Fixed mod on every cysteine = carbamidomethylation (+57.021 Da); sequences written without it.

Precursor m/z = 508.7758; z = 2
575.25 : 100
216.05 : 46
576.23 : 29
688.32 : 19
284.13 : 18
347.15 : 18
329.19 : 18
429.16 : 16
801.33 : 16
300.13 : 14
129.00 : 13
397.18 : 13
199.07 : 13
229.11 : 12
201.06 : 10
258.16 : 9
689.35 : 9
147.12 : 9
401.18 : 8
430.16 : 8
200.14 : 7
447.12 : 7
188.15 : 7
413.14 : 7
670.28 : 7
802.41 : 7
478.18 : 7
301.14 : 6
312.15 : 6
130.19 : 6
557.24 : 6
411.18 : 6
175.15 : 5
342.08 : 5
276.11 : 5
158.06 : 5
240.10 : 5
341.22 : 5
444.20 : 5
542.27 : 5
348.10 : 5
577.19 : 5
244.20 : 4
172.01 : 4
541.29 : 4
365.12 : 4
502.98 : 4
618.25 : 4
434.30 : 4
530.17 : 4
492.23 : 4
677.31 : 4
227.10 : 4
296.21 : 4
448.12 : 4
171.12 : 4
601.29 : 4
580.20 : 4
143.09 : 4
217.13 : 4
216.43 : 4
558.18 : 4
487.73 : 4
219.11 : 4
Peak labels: {"147.12": "y1 +K", "276.11": "y2 +E", "347.15": "y3 +A", "478.18": "y4 +M", "575.25": "y5 +P", "688.32": "y6 +L", "801.33": "y7 +L", "401.18": "y7^2", "216.05": "b2 +TN", "329.19": "b3 +L", "129.00": "y1-18", "258.16": "y2-18", "557.24": "y5-18", "199.07": "b2-17", "312.15": "b3-17", "188.15": "a2", "576.23": "y5 isotope", "689.35": "y6 isotope", "802.41": "y7 isotope"}
ID: TNLLPMAEK - high
Calculated mass: 1015.5372 Da
Error: -0.2 ppm
Matched intensity: 56%
Cleavages seen: 7 of 8
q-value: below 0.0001
Protein: Dynamin N-terminal domain-containing protein (Tery_4018, Q10XI8)
Position in protein: 711-719
Precursor neutral mass: 1015.537 Da
Order taken from the database: T1-N2

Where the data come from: The sample is from Trichodesmium erythraeum IMS101. The sample: strain: IMS101. The protease used was trypsin. The instrument in this experiment was Orbitrap Fusion. Fragment m/z values are accurate only to about 0.5.